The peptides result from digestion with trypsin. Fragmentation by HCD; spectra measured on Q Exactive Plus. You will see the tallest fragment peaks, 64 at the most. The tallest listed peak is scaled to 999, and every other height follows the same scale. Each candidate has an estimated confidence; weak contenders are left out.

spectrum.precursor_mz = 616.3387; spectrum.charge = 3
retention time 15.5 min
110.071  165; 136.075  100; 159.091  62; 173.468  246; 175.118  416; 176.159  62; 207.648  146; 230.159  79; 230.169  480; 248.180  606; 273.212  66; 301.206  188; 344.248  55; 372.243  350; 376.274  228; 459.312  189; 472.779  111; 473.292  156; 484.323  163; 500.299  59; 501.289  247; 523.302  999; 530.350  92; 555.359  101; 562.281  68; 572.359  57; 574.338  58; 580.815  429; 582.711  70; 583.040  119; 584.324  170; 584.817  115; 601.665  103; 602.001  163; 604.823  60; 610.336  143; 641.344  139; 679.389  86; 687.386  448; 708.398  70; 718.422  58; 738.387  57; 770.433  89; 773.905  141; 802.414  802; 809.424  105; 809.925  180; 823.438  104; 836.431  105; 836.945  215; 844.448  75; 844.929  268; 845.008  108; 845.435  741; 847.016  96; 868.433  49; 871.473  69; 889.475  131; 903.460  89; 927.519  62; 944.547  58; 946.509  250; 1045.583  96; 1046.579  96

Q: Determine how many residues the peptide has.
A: It contains 12 residues.

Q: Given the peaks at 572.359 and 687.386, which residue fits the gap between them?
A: Subtraction gives 115.027, which matches the residue mass of aspartate (D) (115.027).

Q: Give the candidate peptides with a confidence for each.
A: (+229.16)-AATVDDTPK(+229.16)WER, probability 99%

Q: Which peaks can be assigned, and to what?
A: 159.091 imm W, 175.118 y1, 230.169 whole tag, 273.212 a1, 301.206 b1, 344.248 a2, 372.243 b2, 472.779 y5^2, 473.292 b3, 523.302 y6^2, 572.359 b4, 580.815 y7^2, 610.336 prec-H2O^3, 679.389 b9^2, 687.386 b5, 738.387 y10^2, 770.433 PK(+229.16)WE internal, 773.905 y11^2, 802.414 b6, 836.945 b11^2, 903.460 b7, 927.519 y5-NH3, 944.547 y5